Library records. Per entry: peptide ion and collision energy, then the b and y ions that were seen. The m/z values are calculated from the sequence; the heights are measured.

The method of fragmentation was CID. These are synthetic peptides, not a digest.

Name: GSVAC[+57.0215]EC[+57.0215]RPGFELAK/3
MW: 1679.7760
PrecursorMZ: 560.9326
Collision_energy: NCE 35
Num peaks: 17
244.129 5 b3
315.166 6 b4
331.234 1 y3
381.213 2 y7^2
459.264 7 y8^2
460.689 11 b8^2
475.197 2 b5
537.726 2 b10^2
539.279 12 y9^2
604.240 12 b6
675.782 1 b12^2
683.816 57 y11^2
719.334 100 y12^2
761.419 11 y7
764.270 2 b7
767.842 1 b14^2
768.869 38 y13^2

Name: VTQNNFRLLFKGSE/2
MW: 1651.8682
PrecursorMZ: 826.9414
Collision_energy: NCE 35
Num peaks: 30
420.209 30 y4
430.722 1 b7^2
443.225 2 b4
475.277 1 y8^2
487.264 5 b8^2
543.806 7 b9^2
548.811 5 y9^2
557.268 3 b5
567.277 38 y5
605.833 2 y10^2
617.341 6 b10^2
662.854 9 y11^2
680.361 14 y6
681.388 10 b11^2
704.336 6 b6
709.899 34 b12^2
726.883 27 y12^2
753.415 44 b13^2
777.407 20 y13^2
793.445 8 y7
860.437 17 b7
949.547 15 y8
973.521 17 b8
1086.605 100 b9
1096.615 15 y9
1210.658 8 y10
1233.674 91 b10
1324.701 9 y11
1361.769 7 b11
1452.759 3 y12

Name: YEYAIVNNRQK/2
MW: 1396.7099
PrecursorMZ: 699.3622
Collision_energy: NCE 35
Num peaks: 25
275.171 2 y2
293.113 24 b2
330.183 1 y5^2
431.272 11 y3
436.259 10 y7^2
456.177 30 b3
471.778 15 y8^2
527.214 31 b4
545.315 18 y4
553.309 86 y9^2
562.280 7 b9^2
617.831 19 y10^2
626.309 12 b10^2
640.298 39 b5
659.358 95 y5
739.366 9 b6
758.427 100 y6
853.409 6 b7
871.511 44 y7
942.548 32 y8
967.452 2 b8
1105.611 16 y9
1123.553 11 b9
1234.654 1 y10
1251.612 7 b10

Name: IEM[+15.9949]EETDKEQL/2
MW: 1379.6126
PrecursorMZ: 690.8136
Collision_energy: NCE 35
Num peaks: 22
243.134 8 b2
260.160 5 y2
389.203 2 y3
390.169 4 b3
496.233 1 y8^2
517.298 10 y4
519.212 6 b4
561.237 34 b9^2
569.750 57 y9^2
625.266 100 b10^2
632.325 10 y5
634.272 10 y10^2
648.255 15 b5
733.373 18 y6
749.302 6 b6
862.415 8 y7
864.329 13 b7
991.458 10 y8
992.424 16 b8
1121.467 34 b9
1138.493 12 y9
1249.525 4 b10

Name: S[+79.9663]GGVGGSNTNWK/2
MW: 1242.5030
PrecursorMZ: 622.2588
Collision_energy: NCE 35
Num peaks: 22
225.027 8 b2
282.049 18 b3
333.192 13 y2
381.117 16 b4
432.204 1 y8^2
438.138 9 b5
447.235 8 y3
481.738 14 y9^2
495.160 1 b6
510.249 8 y10^2
538.760 2 y11^2
548.283 9 y4
582.192 3 b7
662.326 9 y5
696.235 2 b8
749.358 18 y6
797.283 3 b9
806.379 33 y7
863.401 100 y8
911.325 5 b10
962.469 10 y9
1097.405 6 b11

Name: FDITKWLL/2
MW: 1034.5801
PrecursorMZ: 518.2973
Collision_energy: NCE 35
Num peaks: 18
245.186 11 y2
263.103 57 b2
280.184 1 y4^2
330.708 2 y5^2
376.187 24 b3
387.250 26 y6^2
396.208 9 b6^2
431.265 14 y3
444.763 9 y7^2
452.750 78 b7^2
477.234 18 b4
559.360 25 y4
605.329 10 b5
660.408 83 y5
773.492 100 y6
791.409 22 b6
888.519 9 y7
904.493 93 b7

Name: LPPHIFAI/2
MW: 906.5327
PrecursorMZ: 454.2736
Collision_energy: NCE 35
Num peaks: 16
132.102 5 y1
203.139 21 y2
211.144 20 b2
349.205 1 y6^2
350.207 13 y3
353.208 5 b6^2
388.726 41 b7^2
397.732 93 y7^2
445.256 29 b4
463.292 3 y4
558.340 27 b5
600.350 1 y5
697.403 100 y6
705.408 39 b6
776.445 63 b7
794.456 23 y7

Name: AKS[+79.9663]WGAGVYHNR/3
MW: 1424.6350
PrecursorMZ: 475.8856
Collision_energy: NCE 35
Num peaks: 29
175.119 3 y1
200.139 39 b2
213.614 20 y3^2
289.162 27 y2
295.146 54 y4^2
344.680 11 y5^2
367.138 8 b3
369.652 2 b7^2
373.191 26 y6^2
408.709 8 y7^2
419.186 28 b8^2
426.221 70 y3
437.220 55 y8^2
500.718 3 b9^2
530.260 100 y9^2
553.217 2 b4
569.247 9 b10^2
589.284 98 y4
610.238 3 b5
613.759 76 y10^2
626.269 5 b11^2
677.806 3 y11^2
681.276 3 b6
688.353 5 y5
738.297 9 b7
745.374 9 y6
816.411 5 y7
837.365 11 b8
873.433 3 y8

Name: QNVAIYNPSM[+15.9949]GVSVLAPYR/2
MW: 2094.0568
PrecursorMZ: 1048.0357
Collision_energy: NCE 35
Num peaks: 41
342.177 3 b3
413.214 4 b4
435.235 35 y3
481.277 2 y9^2
506.272 25 y4
526.298 8 b5
554.795 1 y10^2
598.311 1 y11^2
619.356 27 y5
646.837 3 y12^2
689.362 10 b6
703.858 2 y13^2
718.425 10 y6
785.390 8 y14^2
803.405 16 b7
805.457 36 y7
841.932 4 y15^2
877.451 2 y16^2
900.457 3 b8
904.525 4 y8
926.985 12 y17^2
961.547 15 y9
984.006 14 y18^2
987.489 3 b9
1108.582 14 y10
1134.525 6 b10
1191.546 4 b11
1195.614 12 y11
1290.615 16 b12
1292.667 100 y12
1377.647 9 b13
1406.710 68 y13
1476.715 12 b14
1569.773 58 y14
1589.799 18 b15
1660.836 34 b16
1682.857 12 y15
1753.894 10 y16
1757.889 2 b17
1852.963 2 y17
1920.952 3 b18

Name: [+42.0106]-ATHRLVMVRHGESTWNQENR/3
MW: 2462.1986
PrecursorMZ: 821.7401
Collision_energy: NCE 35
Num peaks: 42
289.162 13 y2
311.177 1 b5^2
352.162 2 b3
360.711 6 b6^2
418.204 2 y3
426.231 3 b7^2
475.766 2 b8^2
508.263 4 b4
517.736 2 y8^2
546.263 4 y4
553.816 15 b9^2
582.257 1 y9^2
621.347 5 b5
622.346 12 b10^2
650.856 5 b11^2
660.306 7 y5
679.298 7 y11^2
715.378 21 b12^2
720.415 5 b6
757.348 100 y12^2
758.894 12 b13^2
806.882 22 y13^2
809.418 13 b14^2
846.385 5 y6
851.456 5 b7
872.403 10 y14^2
902.457 4 b15^2
921.937 9 y15^2
947.433 4 y7
950.524 16 b8
959.479 9 b16^2
978.479 18 y16^2
1023.508 7 b17^2
1034.465 14 y8
1056.529 2 y17^2
1088.029 40 b18^2
1106.625 3 b9
1145.051 18 b19^2
1163.508 4 y9
1220.529 9 y10
1300.706 2 b11
1357.588 7 y11